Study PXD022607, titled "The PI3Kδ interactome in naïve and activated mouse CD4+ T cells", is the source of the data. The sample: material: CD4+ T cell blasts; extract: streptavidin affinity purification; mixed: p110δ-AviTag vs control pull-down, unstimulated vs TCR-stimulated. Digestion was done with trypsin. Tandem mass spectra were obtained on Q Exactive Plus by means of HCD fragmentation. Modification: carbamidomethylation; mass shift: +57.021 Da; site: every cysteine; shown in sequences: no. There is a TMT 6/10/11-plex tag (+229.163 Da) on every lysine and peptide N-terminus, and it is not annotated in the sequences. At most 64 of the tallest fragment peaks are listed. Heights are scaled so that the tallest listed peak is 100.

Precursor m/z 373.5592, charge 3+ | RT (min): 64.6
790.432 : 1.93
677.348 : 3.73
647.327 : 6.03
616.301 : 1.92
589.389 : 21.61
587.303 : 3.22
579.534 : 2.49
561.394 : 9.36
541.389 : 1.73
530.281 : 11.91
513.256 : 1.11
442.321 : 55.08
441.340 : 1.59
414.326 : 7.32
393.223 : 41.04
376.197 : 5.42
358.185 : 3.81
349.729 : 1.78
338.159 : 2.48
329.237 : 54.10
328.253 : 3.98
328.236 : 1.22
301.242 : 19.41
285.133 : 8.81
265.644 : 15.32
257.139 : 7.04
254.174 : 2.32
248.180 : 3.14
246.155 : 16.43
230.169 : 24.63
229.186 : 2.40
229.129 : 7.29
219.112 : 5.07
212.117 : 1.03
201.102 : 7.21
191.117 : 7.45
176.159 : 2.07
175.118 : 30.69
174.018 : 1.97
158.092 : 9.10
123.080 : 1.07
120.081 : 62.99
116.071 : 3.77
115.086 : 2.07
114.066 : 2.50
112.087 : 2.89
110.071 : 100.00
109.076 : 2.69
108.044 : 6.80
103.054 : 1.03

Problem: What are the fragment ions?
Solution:
110.071 → Imm-H
112.087 → Imm-R-NH3
120.081 → Imm-F
158.092 → y1-NH3
175.118 → y1
191.117 → int. FA-CO
219.112 → int. FA
229.129 → y2-NH3
230.169 → intact tag
246.155 → y2
257.139 → int. FH-CO
265.644 → y4^2+
285.133 → int. FH
301.242 → a1
329.237 → b1
376.197 → y3-NH3
393.223 → y3
414.326 → a2
442.321 → b2
513.256 → y4-NH3
530.281 → y4
561.394 → a3
589.389 → b3
677.348 → y5
790.432 → y6

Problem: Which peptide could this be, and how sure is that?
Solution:
* VLFHFAR (firm)

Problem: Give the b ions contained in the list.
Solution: b1, b2 and b3.

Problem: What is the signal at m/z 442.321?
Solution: Identity of m/z 442.321: b2 - the first 2 residues (VL), charge 1+.

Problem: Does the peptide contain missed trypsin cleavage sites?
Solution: No, none.